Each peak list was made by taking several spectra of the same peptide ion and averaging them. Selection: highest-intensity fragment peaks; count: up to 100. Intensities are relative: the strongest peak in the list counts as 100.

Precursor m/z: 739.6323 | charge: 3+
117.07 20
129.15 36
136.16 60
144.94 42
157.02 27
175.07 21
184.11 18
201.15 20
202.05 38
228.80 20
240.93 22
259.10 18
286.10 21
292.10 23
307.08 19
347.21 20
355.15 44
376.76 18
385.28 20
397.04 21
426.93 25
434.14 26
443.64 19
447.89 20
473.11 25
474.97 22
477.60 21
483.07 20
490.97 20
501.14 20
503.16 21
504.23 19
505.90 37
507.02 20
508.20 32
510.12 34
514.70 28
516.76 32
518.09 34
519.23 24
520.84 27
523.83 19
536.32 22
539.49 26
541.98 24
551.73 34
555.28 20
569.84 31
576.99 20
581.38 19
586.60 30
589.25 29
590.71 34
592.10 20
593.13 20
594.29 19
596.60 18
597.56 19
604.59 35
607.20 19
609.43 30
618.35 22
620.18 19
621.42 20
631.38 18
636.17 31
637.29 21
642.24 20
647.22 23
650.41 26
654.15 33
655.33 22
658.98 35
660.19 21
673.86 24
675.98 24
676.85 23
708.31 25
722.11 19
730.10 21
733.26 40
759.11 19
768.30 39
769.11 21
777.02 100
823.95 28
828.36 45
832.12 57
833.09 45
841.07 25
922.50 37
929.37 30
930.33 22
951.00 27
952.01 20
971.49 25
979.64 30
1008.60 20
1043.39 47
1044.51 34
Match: SGGGGGYQSNN(+0.98)GHNTSSGSYDGR, probability 55%; or SGGGGGYQ(+0.98)SNNGHNTSSGSYDGR, probability 35%; or SGGGGGYQSN(+0.98)NGHNTSSGSYDGR, probability 5%
Labelled peaks for the first candidate: 136.16: imm(Y), 144.94: b2, 157.02: y1-H2O, 175.07: y1, 202.05: b3, 259.10: b4, 347.21: y3, 510.12: y4, 518.09: b7-H2O, 590.71: y11++, 647.22: b8-NH3, 654.15: y6, 828.36: y8, 929.37: y9, 930.33: y9 isotope, 979.64: y19++, 1008.60: y20++, 1043.39: y10, 1044.51: y10 isotope

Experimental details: Material from Zea mays was analysed. The data were collected using HCD fragmentation. Expect fragment mass errors of up to 0.5 m/z.